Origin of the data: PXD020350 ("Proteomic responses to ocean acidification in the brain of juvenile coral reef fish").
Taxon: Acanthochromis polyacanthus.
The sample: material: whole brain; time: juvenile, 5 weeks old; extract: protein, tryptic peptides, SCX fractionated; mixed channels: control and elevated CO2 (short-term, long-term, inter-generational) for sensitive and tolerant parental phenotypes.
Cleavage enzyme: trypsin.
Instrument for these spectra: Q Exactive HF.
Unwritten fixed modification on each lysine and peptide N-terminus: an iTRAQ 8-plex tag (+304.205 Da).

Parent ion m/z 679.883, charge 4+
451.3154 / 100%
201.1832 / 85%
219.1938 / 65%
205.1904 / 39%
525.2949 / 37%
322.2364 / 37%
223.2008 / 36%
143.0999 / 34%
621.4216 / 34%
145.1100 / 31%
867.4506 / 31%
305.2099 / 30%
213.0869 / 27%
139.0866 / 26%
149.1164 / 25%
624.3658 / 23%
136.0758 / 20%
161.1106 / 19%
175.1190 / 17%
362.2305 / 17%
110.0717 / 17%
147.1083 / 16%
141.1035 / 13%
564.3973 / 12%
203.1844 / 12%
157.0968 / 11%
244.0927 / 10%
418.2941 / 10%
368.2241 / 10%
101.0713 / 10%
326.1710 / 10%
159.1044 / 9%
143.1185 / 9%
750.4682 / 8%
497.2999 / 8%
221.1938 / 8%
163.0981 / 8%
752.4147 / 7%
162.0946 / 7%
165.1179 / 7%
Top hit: GYVQDPSKGTPDLEGLK
Estimated confidence: very high
Mods: only the fixed ones; Chemical formula: C100[13C]21H198N29[15N]3O37; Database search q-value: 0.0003; Protein match: Apolipoprotein A-I-1-like (A0A3Q1F658); Position in protein: 201-217; Taxon: Acanthochromis polyacanthus
Fragment annotation: 101.0713 (imm(Q)), 136.0758 (imm(Y)), 305.2099 (intact tag), 326.1710 (internal-PDL), 362.2305 (b1), 451.3154 (y1), 497.2999 (a2), 525.2949 (b2), 564.3973 (y2), 621.4216 (y3), 624.3658 (b3), 750.4682 (y4), 752.4147 (b4), 867.4506 (b5)